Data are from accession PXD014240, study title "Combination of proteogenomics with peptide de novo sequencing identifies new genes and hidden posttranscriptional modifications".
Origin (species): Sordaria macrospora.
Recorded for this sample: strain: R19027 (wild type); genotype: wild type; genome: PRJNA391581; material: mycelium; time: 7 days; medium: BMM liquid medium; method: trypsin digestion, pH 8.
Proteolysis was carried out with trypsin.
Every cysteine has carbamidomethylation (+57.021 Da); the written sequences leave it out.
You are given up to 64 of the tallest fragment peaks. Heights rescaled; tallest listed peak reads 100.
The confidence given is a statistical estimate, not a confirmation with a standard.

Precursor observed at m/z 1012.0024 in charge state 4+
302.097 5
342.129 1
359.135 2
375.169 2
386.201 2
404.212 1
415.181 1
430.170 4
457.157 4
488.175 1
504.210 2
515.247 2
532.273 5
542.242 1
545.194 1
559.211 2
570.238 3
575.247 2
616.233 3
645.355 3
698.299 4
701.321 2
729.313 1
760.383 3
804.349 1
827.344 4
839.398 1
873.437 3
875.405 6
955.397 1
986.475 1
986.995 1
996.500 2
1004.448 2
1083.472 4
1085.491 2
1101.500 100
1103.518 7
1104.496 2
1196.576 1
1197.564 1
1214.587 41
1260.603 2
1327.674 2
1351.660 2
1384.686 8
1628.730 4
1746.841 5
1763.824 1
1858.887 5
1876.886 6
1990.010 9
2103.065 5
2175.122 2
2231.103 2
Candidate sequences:
- VM(ox)QEATQSGGVRPYGVSLLIAGWDEGILPEDDIQEQK, high, 99%
Elemental formula: C176H278N46O61S
Intensity explained: 83%
Backbone bonds with an ion: 20 of 36
Protein: Proteasome subunit alpha type (SMACR_06755, A0A8S8ZT95)
Location: 117-153
Protein's organism: Sordaria macrospora
Stretches of unproven order: V1-Q3, T6-Q7, S8-V11, P13-S17, A21-E25, E35-K37
Ion assignments:
404.212 → y_3
532.273 → y_4
645.355 → y_5
760.383 → y_6
875.405 → y_7
1004.448 → y_8
1101.500 → y_9
1214.587 → y_10
1327.674 → y_11
1384.686 → y_12
375.169 → b_3
504.210 → b_4
575.247 → b_5
804.349 → b_7
1104.496 → b_11
1260.603 → b_12
1763.824 → b_17
1876.886 → b_18
1990.010 → b_19
2103.065 → b_20
386.201 → y_3-H2O
515.247 → y_4-NH3
542.242 → y_9-H2O^2+
1196.576 → y_10-H2O
1197.564 → y_10-NH3
1858.887 → b_18-H2O
986.995 → b_19-NH3^2+
302.097 → DEG internal
342.129 → PED internal
359.135 → GWD internal
415.181 → DEGI internal
430.170 → AGWD internal
457.157 → PEDD internal
488.175 → GWDE internal
570.238 → PEDDI internal
698.299 → PEDDIQ internal